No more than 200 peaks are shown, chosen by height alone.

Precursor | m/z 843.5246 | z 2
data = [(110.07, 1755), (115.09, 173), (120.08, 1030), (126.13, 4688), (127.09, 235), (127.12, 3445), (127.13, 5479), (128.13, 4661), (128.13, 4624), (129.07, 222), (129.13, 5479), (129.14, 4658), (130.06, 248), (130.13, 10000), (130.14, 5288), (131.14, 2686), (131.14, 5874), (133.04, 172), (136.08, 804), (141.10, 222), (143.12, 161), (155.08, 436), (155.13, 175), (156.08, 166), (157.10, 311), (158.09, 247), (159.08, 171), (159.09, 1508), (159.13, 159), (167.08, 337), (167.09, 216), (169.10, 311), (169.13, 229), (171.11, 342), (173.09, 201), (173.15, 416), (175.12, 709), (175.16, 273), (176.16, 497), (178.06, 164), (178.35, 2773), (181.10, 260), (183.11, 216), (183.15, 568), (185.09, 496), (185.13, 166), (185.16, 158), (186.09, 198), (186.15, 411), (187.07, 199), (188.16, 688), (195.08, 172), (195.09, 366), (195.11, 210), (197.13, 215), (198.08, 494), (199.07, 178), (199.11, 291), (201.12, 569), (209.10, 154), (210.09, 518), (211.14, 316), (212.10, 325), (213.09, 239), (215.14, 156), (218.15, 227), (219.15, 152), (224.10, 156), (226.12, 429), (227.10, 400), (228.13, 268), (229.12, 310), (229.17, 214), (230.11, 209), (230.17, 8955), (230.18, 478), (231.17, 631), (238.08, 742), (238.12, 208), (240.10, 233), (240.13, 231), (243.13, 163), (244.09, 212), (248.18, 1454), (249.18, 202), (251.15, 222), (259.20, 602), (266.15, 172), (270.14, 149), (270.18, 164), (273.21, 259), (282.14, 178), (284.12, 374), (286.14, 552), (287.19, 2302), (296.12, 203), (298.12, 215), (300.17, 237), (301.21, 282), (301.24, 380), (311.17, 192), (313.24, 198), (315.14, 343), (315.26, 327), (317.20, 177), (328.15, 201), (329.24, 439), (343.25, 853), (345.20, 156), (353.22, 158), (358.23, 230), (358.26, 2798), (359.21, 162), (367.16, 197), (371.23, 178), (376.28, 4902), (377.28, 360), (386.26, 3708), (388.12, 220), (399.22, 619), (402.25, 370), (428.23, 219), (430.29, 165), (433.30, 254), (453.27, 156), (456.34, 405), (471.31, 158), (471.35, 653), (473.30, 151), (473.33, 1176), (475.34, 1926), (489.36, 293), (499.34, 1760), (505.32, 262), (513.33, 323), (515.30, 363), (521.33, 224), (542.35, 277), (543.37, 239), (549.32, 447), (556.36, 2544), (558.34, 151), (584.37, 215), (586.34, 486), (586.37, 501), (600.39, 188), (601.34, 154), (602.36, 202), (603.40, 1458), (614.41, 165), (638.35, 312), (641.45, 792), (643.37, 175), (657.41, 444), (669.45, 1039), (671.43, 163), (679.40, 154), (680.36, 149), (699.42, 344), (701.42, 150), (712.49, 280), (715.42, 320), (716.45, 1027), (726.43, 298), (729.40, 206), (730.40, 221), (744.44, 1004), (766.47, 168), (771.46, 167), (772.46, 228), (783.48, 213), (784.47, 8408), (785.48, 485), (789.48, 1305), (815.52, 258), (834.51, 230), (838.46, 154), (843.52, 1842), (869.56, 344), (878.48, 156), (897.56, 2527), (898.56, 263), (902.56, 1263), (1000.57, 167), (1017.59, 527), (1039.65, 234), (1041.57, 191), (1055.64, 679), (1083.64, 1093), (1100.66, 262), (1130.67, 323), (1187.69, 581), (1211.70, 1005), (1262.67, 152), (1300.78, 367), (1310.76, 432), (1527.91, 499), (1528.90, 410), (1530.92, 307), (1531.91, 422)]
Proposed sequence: [+229.1629]-GVLGLDLWQVK[+229.1629] - 0.99
Mods: a TMT 6/10/11-plex tag on the N-terminus and a TMT 6/10/11-plex tag on K11
Formula: C74[13C]8H134N16[15N]2O19
Mass error: +3.8 ppm
Explained intensity: 72%
From protein: Calreticulin (CALR, P27797)
Residues: 312-322
Measured neutral mass: 1685.035 Da
Cleavage: one end was not made by the enzyme
Stretches of unproven order: none
Explained peaks: 376.28 y1, 475.34 y2, 603.40 y3, 789.48 y4, 902.56 y5, 1017.59 y6, 1130.67 y7, 1187.69 y8, 1300.78 y9, 287.19 b1, 386.26 b2, 499.34 b3, 556.36 b4, 669.45 b5, 784.47 b6, 897.56 b7, 1083.64 b8, 1211.70 b9, 1310.76 b10, 586.37 y3-17, 772.46 y4-17, 1000.57 y6-17, 766.47 b6-18, 259.20 a1, 358.26 a2, 471.35 a3, 641.45 a5, 869.56 a7, 1055.64 a8, 834.51 p-18^2, 843.52 p^2, 143.12 int(LG-28), 171.11 int(LG), 201.12 int(LD-28), 228.13 int(QV), 229.12 int(LD), 270.18 int(VLG), 286.14 int(GLD), 300.17 int(LW), 315.14 int(WQ), 399.22 int(LGLD), 428.23 int(LWQ), 159.09 W immonium, 230.17 tag ion, 126.13 reporter ion, 127.12 reporter ion, 127.13 reporter ion, 128.13 reporter ion, 128.13 reporter ion, 129.13 reporter ion, 129.14 reporter ion, 130.13 reporter ion, 130.14 reporter ion, 131.14 reporter ion, 131.14 reporter ion, 231.17 tag ion isotope, 377.28 y1 isotope, 785.48 b6 isotope, 898.56 b7 isotope

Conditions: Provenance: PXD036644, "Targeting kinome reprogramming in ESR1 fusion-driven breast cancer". Species listed for the study: Homo sapiens and Mus musculus. Sample conditions: material: patient-derived xenograft tumor; clinical group: ER-positive breast cancer; fraction: 05. The digest was prepared with trypsin. Fragment spectra were generated by HCD and measured on LTQ Orbitrap.